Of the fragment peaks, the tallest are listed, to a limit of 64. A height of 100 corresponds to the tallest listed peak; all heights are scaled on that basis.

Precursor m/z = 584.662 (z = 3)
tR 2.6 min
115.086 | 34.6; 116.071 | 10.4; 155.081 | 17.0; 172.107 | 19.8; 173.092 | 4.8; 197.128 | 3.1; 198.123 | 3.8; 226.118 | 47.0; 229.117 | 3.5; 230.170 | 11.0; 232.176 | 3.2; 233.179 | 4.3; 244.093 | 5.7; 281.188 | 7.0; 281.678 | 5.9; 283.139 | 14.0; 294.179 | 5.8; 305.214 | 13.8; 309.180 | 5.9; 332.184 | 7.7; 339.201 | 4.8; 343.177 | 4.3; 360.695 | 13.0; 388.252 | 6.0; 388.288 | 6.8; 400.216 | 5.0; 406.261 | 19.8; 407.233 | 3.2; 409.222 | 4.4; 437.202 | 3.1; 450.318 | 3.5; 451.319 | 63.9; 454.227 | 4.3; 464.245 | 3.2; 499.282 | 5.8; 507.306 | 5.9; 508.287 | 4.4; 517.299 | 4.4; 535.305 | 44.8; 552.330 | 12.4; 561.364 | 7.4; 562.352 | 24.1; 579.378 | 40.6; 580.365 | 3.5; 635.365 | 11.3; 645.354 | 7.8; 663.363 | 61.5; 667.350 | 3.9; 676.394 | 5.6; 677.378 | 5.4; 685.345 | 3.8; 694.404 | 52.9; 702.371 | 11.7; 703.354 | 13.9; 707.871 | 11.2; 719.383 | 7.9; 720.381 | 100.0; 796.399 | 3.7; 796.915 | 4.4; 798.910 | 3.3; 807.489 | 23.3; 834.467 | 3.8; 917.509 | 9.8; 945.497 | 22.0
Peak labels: {"451.319": "y1", "579.378": "y2", "694.404": "y3", "807.489": "y4", "406.261": "b1", "535.305": "b2", "663.363": "b3", "720.381": "b4", "945.497": "b6", "561.364": "y2-18", "562.352": "y2-17", "281.678": "y2-17^2", "676.394": "y3-18", "677.378": "y3-17", "508.287": "y6-17^2", "517.299": "b2-18", "645.354": "b3-18", "702.371": "b4-18", "703.354": "b4-17", "507.306": "a2", "635.365": "a3", "155.081": "internal GP", "198.123": "internal PQ-28", "226.118": "internal PQ", "229.117": "internal ID", "244.093": "internal DQ", "283.139": "internal QGP", "339.201": "internal PQI", "454.227": "internal PQID", "305.214": "whole tag"}
Candidate: [TMTpro]-TEQGPQIDQK[TMTpro] - almost certain
Elemental formula: C63[13C]14H128N16[15N]4O25
Explained intensity: 73%
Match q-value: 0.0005
Source protein: Retinaldehyde dehydrogenase 3 (ALDH1A3, P47895)
Taxon: Homo sapiens
Precursor neutral mass: 1750.964 Da

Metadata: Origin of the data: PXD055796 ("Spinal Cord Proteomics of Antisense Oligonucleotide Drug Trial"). Derived from Homo sapiens. Protein cleavage by trypsin. The mass spectrometer used was Orbitrap Astral, with HCD as the fragmentation method.